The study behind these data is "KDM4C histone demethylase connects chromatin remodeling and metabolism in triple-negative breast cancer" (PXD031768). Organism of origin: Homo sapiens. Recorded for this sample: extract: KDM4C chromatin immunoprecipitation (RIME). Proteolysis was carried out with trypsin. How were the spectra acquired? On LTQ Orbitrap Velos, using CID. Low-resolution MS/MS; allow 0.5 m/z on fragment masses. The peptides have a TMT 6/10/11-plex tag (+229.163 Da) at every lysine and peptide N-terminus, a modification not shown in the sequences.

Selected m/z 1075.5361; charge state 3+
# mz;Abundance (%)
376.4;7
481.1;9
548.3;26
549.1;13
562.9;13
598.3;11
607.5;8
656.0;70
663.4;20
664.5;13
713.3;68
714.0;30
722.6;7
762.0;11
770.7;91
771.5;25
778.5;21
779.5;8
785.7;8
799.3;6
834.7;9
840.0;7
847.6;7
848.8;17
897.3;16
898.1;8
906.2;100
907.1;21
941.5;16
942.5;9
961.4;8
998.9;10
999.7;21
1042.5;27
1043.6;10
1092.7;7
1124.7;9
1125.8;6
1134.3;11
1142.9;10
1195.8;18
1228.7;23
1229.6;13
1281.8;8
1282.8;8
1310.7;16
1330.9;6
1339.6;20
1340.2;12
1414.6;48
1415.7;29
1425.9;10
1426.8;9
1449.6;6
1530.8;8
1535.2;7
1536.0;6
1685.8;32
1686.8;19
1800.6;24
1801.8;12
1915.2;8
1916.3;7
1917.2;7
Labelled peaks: {"906.2": "b12^2", "770.7": "b9^2", "656.0": "b7^2", "713.3": "b8^2", "1414.6": "y10", "1685.8": "y13", "1415.7": "y10 13C", "1042.5": "y7", "548.3": "y3", "1228.7": "y8", "778.5": "y5", "663.4": "y4", "1339.6": "b19^2 or y9-H2O", "1686.8": "y13 13C", "1195.8": "b6", "848.8": "b11^2", "1310.7": "b7", "941.5": "y6", "562.9": "b5^2", "1229.6": "y8 13C", "549.1": "y3 13C", "598.3": "b6^2", "1142.9": "b16^2", "998.9": "b14^2", "1043.6": "y7 13C", "1124.7": "b5", "942.5": "y6 13C", "1281.8": "b18^2", "779.5": "y5 13C", "376.4": "y1", "1125.8": "b5 13C"}
Suggested sequence: VFKQYAN[+0.9840]DNGVDGEWTYDDATK
Certainty: 80%
Could also be: VFKQYANDN[+0.9840]GVDGEWTYDDATK (confidence 15%)
The fragments leave the site open.
Organism: Streptococcus sp. | Precursor neutral mass: 3223.586 Da